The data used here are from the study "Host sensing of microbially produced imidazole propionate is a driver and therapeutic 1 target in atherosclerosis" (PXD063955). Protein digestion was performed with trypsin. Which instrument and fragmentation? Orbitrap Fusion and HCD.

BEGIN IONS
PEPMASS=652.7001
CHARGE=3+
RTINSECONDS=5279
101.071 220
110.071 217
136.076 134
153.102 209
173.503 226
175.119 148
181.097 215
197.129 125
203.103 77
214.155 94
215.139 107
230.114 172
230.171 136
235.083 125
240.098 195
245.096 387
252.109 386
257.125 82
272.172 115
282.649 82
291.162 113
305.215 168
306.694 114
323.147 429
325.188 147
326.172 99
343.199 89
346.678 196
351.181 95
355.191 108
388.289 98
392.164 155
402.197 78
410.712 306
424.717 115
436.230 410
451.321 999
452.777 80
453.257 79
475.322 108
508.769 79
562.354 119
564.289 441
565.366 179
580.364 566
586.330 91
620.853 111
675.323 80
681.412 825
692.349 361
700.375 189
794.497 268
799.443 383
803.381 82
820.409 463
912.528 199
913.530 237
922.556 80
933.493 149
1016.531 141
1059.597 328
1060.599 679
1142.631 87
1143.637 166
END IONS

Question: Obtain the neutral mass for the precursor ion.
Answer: Take the m/z, subtract 1.00728, multiply what remains by 3, and you get 1955.078 Da.

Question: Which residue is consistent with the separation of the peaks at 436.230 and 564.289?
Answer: The gap is 128.059, which matches glutamine (Q), residue mass 128.059.

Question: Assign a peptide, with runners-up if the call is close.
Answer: NHALQQQLTQLTEK(tmtpro), 99%

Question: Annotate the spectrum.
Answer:
mz,ion
451.321,y1
580.364,y2
681.412,y3
794.497,y4
922.556,y5
252.109,b2
323.147,b3
436.230,b4
564.289,b5
282.649,b5^2+
692.349,b6
346.678,b6^2+
820.409,b7
410.712,b7^2+
933.493,b8
562.354,y2-H2O
452.777,y5-H2O^2+
912.528,y13-H2O^2+
235.083,b2-NH3
675.323,b6-NH3
803.381,b7-NH3
402.197,b7-NH3^2+
1016.531,b9-H2O
508.769,b9-H2O^2+
197.129,int. LT-H2O
215.139,int. LT
230.114,int. TQ
257.125,int. QQ
325.188,int. QLT-H2O
343.199,int. QLT
101.071,imm(Q)
110.071,imm(H)
305.215,intact tag

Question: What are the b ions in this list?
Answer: b2, b3, b4, b5, b6, b7 and b8.

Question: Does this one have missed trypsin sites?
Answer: It has none.

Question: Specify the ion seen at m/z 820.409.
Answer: m/z 820.409 is labelled b7, which refers to the first 7 residues (NHALQQQ), charge 1+.

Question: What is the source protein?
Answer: Early endosome antigen 1 (Eea1, Q8BL66), residues 570 to 583.